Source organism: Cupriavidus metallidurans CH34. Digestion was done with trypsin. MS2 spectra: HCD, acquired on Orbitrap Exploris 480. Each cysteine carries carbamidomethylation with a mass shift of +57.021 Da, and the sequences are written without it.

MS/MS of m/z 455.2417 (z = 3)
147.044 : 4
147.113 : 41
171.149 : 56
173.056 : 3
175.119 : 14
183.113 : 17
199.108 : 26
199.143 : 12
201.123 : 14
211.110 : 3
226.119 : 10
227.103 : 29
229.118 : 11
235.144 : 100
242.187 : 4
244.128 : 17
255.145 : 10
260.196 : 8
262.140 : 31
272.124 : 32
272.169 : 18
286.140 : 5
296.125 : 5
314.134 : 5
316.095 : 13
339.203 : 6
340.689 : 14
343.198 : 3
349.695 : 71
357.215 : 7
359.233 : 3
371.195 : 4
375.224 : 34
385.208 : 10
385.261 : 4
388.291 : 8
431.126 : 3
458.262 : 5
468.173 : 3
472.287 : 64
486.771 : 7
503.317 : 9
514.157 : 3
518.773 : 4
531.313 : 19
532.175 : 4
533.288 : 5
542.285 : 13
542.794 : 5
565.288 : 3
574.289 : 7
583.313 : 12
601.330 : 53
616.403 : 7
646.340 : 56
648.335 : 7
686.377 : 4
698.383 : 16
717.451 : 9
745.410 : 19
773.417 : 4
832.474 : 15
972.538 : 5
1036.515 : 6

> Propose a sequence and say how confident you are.
1) VVEGM(+15.99)DTIDKIK	confident

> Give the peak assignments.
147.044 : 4 unassigned
147.113 : 41 y1
171.149 : 56 a2
173.056 : 3 unassigned
175.119 : 14 unassigned
183.113 : 17 unassigned
199.108 : 26 unassigned
199.143 : 12 b2
201.123 : 14 unassigned
211.110 : 3 unassigned
226.119 : 10 unassigned
227.103 : 29 unassigned
229.118 : 11 unassigned
235.144 : 100 unassigned
242.187 : 4 y2-H2O
244.128 : 17 unassigned
255.145 : 10 unassigned
260.196 : 8 y2
262.140 : 31 unassigned
272.124 : 32 unassigned
272.169 : 18 unassigned
286.140 : 5 unassigned
296.125 : 5 unassigned
314.134 : 5 unassigned
316.095 : 13 unassigned
339.203 : 6 unassigned
340.689 : 14 unassigned
343.198 : 3 unassigned
349.695 : 71 unassigned
357.215 : 7 a4
359.233 : 3 y6²⁺
371.195 : 4 unassigned
375.224 : 34 unassigned
385.208 : 10 b4
385.261 : 4 unassigned
388.291 : 8 y3
431.126 : 3 unassigned
458.262 : 5 unassigned
468.173 : 3 unassigned
472.287 : 64 unassigned
486.771 : 7 y9-CH4SO²⁺
503.317 : 9 y4
514.157 : 3 unassigned
518.773 : 4 y9²⁺
531.313 : 19 unassigned
532.175 : 4 unassigned
533.288 : 5 unassigned
542.285 : 13 unassigned
542.794 : 5 unassigned
565.288 : 3 unassigned
574.289 : 7 y10-H2O²⁺
583.313 : 12 unassigned
601.330 : 53 unassigned
616.403 : 7 y5
646.340 : 56 unassigned
648.335 : 7 unassigned
686.377 : 4 unassigned
698.383 : 16 unassigned
717.451 : 9 y6
745.410 : 19 unassigned
773.417 : 4 unassigned
832.474 : 15 y7
972.538 : 5 y9-CH4SO
1036.515 : 6 unassigned

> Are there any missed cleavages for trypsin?
Total missed: 1 (after K10).